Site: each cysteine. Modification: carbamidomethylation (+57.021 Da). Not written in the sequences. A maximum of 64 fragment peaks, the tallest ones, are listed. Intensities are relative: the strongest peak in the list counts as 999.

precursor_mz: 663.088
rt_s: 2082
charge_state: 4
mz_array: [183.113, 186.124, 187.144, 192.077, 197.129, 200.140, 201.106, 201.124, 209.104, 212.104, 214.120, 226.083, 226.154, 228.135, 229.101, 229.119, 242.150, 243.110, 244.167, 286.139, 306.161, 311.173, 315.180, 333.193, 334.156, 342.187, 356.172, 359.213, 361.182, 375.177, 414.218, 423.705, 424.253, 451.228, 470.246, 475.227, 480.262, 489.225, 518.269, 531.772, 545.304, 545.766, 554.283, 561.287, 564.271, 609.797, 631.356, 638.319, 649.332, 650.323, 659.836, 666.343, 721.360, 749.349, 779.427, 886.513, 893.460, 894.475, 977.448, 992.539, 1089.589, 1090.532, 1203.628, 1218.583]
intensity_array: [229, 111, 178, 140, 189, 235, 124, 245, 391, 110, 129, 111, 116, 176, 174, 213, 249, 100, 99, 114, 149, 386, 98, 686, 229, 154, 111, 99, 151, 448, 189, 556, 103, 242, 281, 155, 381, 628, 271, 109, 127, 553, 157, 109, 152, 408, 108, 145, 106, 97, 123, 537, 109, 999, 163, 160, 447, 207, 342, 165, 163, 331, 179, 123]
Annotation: 333.193 y2+ +WK; 480.262 y3+ +F; 666.343 y4+ +W; 779.427 y5+ +I; 893.460 y6+ +N; 992.539 y7+ +V; 1089.589 y8+ +P; 545.304 y8++; 1203.628 y10+ +GG; 209.104 b2+ +AH; 356.172 b3+ +F; 564.271 b5+ +AH; 749.349 b7+ +GQ; 375.177 b7++; 423.705 b8++ +P; 977.448 b9+ +M; 489.225 b9++; 1090.532 b10+ +L; 545.766 b10++; 1218.583 b11+ +Q; 609.797 b11++; 315.180 y2-H2O+; 650.323 b12-H2O++; 186.124 VN-CO internal; 197.129 PV internal; 200.140 QV-CO internal; 201.106 PM-CO internal; 201.124 VE-CO internal; 212.104 GGP internal; 214.120 VN internal; 228.135 QV internal; 229.101 PM internal; 229.119 VE internal; 242.150 LQ internal; 286.139 VEG internal; 306.161 WF-CO internal; 311.173 PVN internal; 334.156 WF internal; 342.187 PML internal; 414.218 NIW internal; 424.253 PVNI internal; 470.246 QPML internal; 561.287 NIWF internal
What it could be:
* AHFAHGQPMLQVEGGPVNIWFWK, probability 99%
PTMs: none; Elemental formula: C126H177N33O29S; Monoisotopic mass: 2648.3111 Da; Protein: Putative nitrite oxidoreductase, membrane subunit (NITMOv2_0740, A0A0K2G877); Position in protein: 126-148; Precursor neutral mass: 2648.323 Da; Residues whose order the peaks leave open: A1-H2, A4-H5, G6-Q7, V12-E13, W22-K23

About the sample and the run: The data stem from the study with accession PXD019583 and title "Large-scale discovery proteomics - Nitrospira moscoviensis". Sample organism: Nitrospira moscoviensis. The sample: strain: M-1; genome: NZ_CP011801.1; material: cells; medium: NOB mineral salts medium with nitrite; setting: membrane bioreactor, steady state; extract: membrane protein fraction (DDM solubilised). Digestion of the proteins employed trypsin. The mass spectrometer used for acquisition was Q Exactive.